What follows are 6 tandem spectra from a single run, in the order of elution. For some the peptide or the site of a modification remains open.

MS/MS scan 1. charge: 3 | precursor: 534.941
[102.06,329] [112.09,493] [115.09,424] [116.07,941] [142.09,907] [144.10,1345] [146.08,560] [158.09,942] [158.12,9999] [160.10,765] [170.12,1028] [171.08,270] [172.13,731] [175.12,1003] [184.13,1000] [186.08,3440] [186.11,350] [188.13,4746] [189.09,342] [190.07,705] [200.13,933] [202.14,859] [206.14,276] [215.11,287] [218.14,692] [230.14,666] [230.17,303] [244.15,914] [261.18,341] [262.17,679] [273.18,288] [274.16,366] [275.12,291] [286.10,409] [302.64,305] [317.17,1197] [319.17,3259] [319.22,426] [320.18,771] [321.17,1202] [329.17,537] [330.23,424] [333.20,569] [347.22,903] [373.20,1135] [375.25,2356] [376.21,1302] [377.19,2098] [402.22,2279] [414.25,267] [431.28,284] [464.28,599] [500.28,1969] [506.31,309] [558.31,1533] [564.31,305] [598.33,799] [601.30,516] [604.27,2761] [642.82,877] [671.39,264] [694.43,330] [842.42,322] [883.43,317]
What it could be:
* (tmt)-GDVGIRGDP(ox)GDSGR - likely, 70%
* other - long shot, 30%
Peaks accounted for: 112.09 [imm. R-NH3]; 158.09 [y1-NH3+]; 175.12 [y1+]; 215.11 [y2-NH3+]; 230.17 [intact tag]; 286.10 [int. GDP(ox)]; 302.64 [y6++]; 319.17 [y3+]; 402.22 [b2+]; 414.25 [b6++]; 500.28 [b8++]; 558.31 [b4+]; 601.30 [y12++]; 604.27 [y6+]; 642.82 [b11++]; 671.39 [b5+]

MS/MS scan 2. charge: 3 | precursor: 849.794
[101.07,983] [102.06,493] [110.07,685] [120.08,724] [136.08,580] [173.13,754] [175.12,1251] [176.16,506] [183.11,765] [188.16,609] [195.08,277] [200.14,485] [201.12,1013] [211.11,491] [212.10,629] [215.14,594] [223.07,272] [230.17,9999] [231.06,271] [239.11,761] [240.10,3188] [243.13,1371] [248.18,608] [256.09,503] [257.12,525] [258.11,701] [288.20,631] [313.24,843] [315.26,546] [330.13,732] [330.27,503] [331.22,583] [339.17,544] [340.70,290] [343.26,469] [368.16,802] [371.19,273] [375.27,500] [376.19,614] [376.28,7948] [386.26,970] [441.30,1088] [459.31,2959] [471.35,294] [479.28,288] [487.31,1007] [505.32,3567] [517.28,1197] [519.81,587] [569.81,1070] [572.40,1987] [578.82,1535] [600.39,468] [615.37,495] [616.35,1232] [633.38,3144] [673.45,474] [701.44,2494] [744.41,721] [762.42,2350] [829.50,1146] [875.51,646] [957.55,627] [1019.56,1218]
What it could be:
* TK(tmt)LEQQVDDLEGSLEQEK(tmt) - near certain, 99%
Peaks accounted for: 101.07 [imm. Q]; 102.06 [imm. E]; 173.13 [int. SL-CO]; 183.11 [int. SL-H2O]; 201.12 [int. SL]; 215.14 [int. LE-CO]; 230.17 [intact tag]; 231.06 [int. DD]; 240.10 [int. EQ-H2O]; 243.13 [int. LE]; 257.12 [int. QQ]; 258.11 [int. EQ]; 330.13 [int. VDD]; 371.19 [int. LEQ]; 376.28 [y1+]; 441.30 [b2-H2O+]; 459.31 [b2+]; 471.35 [int. K(tmt)L]; 479.28 [b6++]; 487.31 [y2-H2O+]; 505.32 [y2+]; 519.81 [b7-H2O++]; 572.40 [b3+]; 600.39 [int. K(tmt)LE]; 615.37 [y3-H2O+]; 616.35 [y3-NH3+]; 633.38 [y3+]; 673.45 [a4+]; 701.44 [b4+]; 744.41 [y4-H2O+]; 762.42 [y4+]; 829.50 [b5+]; 875.51 [y5+]; 957.55 [b6+]; 1019.56 [y7+]

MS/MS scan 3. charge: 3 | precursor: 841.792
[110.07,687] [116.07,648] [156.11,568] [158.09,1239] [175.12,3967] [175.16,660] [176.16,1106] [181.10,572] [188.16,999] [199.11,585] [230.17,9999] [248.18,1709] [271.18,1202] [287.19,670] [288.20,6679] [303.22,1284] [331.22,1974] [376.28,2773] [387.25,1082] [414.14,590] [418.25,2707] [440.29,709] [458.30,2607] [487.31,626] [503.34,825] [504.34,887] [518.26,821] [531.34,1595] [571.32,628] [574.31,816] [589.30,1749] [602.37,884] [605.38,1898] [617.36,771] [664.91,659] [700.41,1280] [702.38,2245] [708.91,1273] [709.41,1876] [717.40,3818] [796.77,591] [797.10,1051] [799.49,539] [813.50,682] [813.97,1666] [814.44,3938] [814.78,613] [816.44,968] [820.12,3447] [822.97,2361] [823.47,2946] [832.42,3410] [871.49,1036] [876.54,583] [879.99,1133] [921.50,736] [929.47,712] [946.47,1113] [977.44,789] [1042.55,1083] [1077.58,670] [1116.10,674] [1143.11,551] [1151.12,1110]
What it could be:
* (tmt)-TSLADDNLK(tmt)LDNM(ox)LSELR selected as M+1 - near certain, 99%
Peaks accounted for: 158.09 [y1-NH3+]; 175.12 [y1+]; 230.17 [intact tag]; 271.18 [y2-NH3+]; 288.20 [y2+]; 303.22 [a1+]; 331.22 [b1+]; 418.25 [b2+]; 503.34 [a3+]; 531.34 [b3+]; 602.37 [b4+]; 617.36 [y5+]; 702.38 [y16+++]; 708.91 [b9++]; 709.41 [b9++ isotope]; 717.40 [b5+]; 814.44 [y7-CH4SO+]; 820.12 [parent-CH4SO+++]; 822.97 [b11++]; 823.47 [b11++ isotope]; 832.42 [b6+]; 879.99 [b12++]; 929.47 [y8-CH4SO+]; 946.47 [b7+]; 1042.55 [y9-CH4SO+]

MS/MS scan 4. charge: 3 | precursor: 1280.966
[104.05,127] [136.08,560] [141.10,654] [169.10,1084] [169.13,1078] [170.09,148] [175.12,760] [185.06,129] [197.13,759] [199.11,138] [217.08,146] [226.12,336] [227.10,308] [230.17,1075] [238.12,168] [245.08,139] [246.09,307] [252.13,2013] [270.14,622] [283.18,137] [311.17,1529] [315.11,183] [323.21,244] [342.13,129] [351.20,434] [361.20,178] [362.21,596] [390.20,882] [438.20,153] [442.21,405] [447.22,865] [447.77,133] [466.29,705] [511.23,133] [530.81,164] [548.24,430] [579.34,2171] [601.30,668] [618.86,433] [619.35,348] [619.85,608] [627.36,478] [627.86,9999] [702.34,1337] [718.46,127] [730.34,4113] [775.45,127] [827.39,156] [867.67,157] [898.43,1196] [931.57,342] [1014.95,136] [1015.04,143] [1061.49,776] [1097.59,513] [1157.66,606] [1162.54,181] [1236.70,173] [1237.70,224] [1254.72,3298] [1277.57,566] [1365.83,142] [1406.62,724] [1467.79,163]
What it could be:
* (tmt)-C(cam)GPGEPAYTDEPVNMSAPATVPDPPENVK(tmt)WR selected as M+1 - very likely, 95%
Peaks accounted for: 104.05 [imm. M]; 136.08 [imm. Y]; 141.10 [int. PA-CO]; 169.10 [int. PA]; 169.13 [int. PV-CO]; 175.12 [y1+]; 197.13 [int. PV]; 199.11 [int. EP-CO]; 217.08 [int. TD]; 227.10 [int. EP]; 230.17 [intact tag]; 245.08 [int. DE]; 246.09 [int. NM]; 252.13 [int. PAT-H2O]; 270.14 [int. PAT]; 311.17 [int. PVN]; 342.13 [int. DEP]; 361.20 [y2+]; 362.21 [a1+]; 390.20 [b1+]; 438.20 [int. PPEN]; 442.21 [int. PVNM]; 447.22 [b2+]; 466.29 [y5++]; 530.81 [y6++]; 548.24 [int. PAYTD]; 579.34 [y7++]; 601.30 [b4+]; 618.86 [y8-H2O++]; 619.35 [y8-NH3++]; 619.85 [y8-NH3++ isotope]; 627.86 [y8++]; 702.34 [a5+]; 718.46 [y3+]; 730.34 [b5+]; 827.39 [b6+]; 898.43 [b7+]; 931.57 [y5+]; 1061.49 [b8+]; 1157.66 [y7+]; 1162.54 [b9+]; 1236.70 [y8-H2O+]; 1237.70 [y8-NH3+]; 1254.72 [y8+]; 1277.57 [b10+]; 1406.62 [b11+]

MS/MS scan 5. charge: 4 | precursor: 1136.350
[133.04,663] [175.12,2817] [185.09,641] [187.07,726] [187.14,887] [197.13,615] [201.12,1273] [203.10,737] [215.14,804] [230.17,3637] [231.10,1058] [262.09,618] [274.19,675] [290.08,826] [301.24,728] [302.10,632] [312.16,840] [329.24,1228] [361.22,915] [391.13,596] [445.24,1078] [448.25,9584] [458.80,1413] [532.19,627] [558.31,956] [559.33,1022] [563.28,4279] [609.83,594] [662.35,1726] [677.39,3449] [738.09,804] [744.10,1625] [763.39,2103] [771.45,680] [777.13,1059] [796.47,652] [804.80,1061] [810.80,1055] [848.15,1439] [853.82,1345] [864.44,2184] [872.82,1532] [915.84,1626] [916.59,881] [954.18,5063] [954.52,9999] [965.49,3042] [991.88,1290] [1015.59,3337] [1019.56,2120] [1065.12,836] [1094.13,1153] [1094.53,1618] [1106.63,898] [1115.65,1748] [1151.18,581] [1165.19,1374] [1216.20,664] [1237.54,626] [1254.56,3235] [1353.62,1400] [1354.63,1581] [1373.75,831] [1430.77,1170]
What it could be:
* (tmt)-VTEK(tmt)PSIFSRPLTDVTVTEGEDLTLVC(cam)ETTTVDSSVR selected as M+2 - near certain, 99%
Peaks accounted for: 133.04 [imm. C(cam)]; 175.12 [y1+]; 185.09 [int. PS]; 187.07 [int. EG]; 187.14 [int. LT-CO]; 197.13 [int. LT-H2O]; 201.12 [int. SI]; 203.10 [int. TT]; 215.14 [int. LT]; 230.17 [intact tag]; 231.10 [int. TE]; 262.09 [int. C(cam)E-CO]; 274.19 [y2+]; 290.08 [int. C(cam)E]; 301.24 [a1+]; 302.10 [int. GED]; 329.24 [b1+]; 361.22 [y3+]; 391.13 [int. C(cam)ET]; 448.25 [y4+]; 458.80 [b4++]; 559.33 [b3+]; 563.28 [y5+]; 662.35 [y6+]; 677.39 [b14+++]; 744.10 [b16+++]; 763.39 [y7+]; 777.13 [b17+++]; 810.80 [b18+++]; 853.82 [b19+++]; 864.44 [y8+]; 872.82 [b20+++]; 915.84 [b21+++]; 916.59 [b4+]; 954.18 [b22+++]; 954.52 [b22+++ isotope]; 965.49 [y9+]; 991.88 [b23+++]; 1015.59 [b14++]; 1065.12 [b15++]; 1094.53 [y10+]; 1115.65 [b16++]; 1165.19 [b17++]; 1237.54 [y11-NH3+]; 1254.56 [y11+]; 1353.62 [y12+]; 1354.63 [y12+ isotope]; 1430.77 [b22++]

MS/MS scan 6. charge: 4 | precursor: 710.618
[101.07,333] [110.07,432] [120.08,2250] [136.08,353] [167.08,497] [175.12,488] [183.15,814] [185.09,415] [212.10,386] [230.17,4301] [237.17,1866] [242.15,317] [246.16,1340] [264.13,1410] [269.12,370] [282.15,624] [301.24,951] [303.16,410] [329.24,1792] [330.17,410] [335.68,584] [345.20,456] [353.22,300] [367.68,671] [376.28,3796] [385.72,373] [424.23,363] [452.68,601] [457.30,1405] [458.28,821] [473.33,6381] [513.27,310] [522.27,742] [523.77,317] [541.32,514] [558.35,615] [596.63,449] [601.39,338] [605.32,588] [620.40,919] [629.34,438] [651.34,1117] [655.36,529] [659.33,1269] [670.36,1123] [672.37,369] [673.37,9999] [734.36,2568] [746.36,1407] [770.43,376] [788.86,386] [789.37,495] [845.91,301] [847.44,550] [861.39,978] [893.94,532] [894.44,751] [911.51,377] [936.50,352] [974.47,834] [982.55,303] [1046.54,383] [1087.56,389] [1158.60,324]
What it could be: unidentified

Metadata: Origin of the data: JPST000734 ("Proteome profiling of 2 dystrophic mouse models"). Sampled organism(s): Mus musculus. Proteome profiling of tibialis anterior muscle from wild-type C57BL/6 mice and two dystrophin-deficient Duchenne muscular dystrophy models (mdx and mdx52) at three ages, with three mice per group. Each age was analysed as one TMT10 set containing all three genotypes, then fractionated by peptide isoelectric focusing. Experimental condition: strain: C57BL/6 background; material: tibialis anterior muscle; health: mixed: healthy and Duchenne muscular dystrophy models; time: 80 weeks of age; multiplexed genotypes: wild type, mdx, mdx52 (3 mice each); fraction: IEF fraction 29. The enzyme used for digestion was trypsin. Spectra were recorded on Q Exactive using HCD fragmentation.